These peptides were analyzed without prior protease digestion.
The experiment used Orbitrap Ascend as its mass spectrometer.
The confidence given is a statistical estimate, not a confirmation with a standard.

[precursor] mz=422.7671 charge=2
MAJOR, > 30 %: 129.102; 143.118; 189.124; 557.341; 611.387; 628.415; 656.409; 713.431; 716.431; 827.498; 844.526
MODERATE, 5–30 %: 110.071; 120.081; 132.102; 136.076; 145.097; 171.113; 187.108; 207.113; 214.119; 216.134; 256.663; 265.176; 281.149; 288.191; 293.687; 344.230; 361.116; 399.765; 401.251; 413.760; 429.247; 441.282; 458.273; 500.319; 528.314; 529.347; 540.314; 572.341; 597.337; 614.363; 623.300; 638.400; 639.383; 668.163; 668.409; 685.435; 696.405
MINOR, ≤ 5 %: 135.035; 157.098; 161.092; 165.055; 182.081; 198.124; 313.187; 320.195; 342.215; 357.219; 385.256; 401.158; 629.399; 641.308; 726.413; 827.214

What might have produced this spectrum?
KSKGGVVGI, probability 99%

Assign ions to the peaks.
int GV-CO	129.102
y1	132.102
int GV	157.098
y2-H2O	171.113
y2	189.124
b2-H2O	198.124
int GGV	214.119
b2	216.134
y3	288.191
int GGVV	313.187
b7-NH3^2	320.195
int KGGV	342.215
b3	344.230
b8^2	357.219
b4	401.251
p-H2O^2	413.760
b5	458.273
a6	529.347
b6-NH3	540.314
b6	557.341
a7	628.415
y7	629.399
b7-H2O	638.400
b7-NH3	639.383
b7	656.409
a8	685.435
b8-NH3	696.405
b8	713.431
y8	716.431
p	844.526

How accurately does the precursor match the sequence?
The theoretical value, m/z 422.7662, yields a relative error of +2.2 ppm.

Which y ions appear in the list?
y1, y2, y3, y7 and y8.

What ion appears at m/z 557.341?
Ion b6 is the peak at m/z 557.341: the first 6 residues (KSKGGV), charge 1+.